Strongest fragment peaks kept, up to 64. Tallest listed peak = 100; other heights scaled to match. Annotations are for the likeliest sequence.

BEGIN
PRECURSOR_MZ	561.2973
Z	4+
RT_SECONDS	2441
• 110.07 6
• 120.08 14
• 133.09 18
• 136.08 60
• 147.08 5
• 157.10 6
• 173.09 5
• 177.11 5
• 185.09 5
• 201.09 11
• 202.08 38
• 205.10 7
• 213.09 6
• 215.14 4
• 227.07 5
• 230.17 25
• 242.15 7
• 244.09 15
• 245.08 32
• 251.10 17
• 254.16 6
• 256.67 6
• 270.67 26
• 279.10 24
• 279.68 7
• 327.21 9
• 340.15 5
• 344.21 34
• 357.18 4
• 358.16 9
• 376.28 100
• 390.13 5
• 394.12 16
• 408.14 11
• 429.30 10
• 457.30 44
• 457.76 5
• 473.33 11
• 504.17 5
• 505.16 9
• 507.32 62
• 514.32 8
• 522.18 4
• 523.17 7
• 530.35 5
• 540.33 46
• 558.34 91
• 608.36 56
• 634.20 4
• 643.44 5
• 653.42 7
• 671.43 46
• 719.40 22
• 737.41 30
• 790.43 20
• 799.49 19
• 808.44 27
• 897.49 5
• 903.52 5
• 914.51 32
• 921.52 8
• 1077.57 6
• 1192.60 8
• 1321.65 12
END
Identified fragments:
136.08 imm. Y
173.09 internal-AE-CO
201.09 internal-AE
215.14 internal-LT
227.07 internal-DE-H2O
230.17 intact tag
242.15 internal-LQ
244.09 internal-QD
245.08 internal-DE
251.10 internal-DY-CO
254.16 y2(2+)
279.10 internal-DY
340.15 internal-DEL-H2O
344.21 b1
357.18 internal-LQD
358.16 internal-DEL
376.28 y1
390.13 internal-YDE-H2O
394.12 internal-DYD
408.14 internal-YDE
429.30 a2
457.30 b2
507.32 y2
522.18 internal-QDYD
523.17 internal-DYDE
530.35 a3
540.33 b3-H2O
558.34 b3
608.36 y3
643.44 a4
653.42 b4-H2O
671.43 b4
719.40 y4-H2O
737.41 y4
790.43 y5-H2O
799.49 b5
808.44 y5
897.49 b6-NH3
903.52 y6-H2O
914.51 b6
921.52 y6
1077.57 b7
1192.60 b8
1321.65 b9
Proposed sequence: [+229.1629]-NLTLQDYDELAETMK[+229.1629] (very strong)
Modified residues: a TMT 6/10/11-plex tag on the N-terminus and a TMT 6/10/11-plex tag on K15
Chemical formula: C92[13C]8H162N20[15N]2O33S
Theoretical neutral mass: 2241.1604 Da
Matched intensity: 83%
Cleavages seen: 14 of 14
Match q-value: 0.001
Protein: Carbon-nitrogen hydrolase (EU348_09445, A0A411DM01)
Residues the ladder does not order: none

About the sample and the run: Organism of origin: Chryseobacterium sp. P567. Sample conditions: strain: WX1; material: cells; time: 24 h; medium: doxycycline degradation medium. The digest was prepared with trypsin. Instrument: Orbitrap Exploris 480; fragmentation: HCD.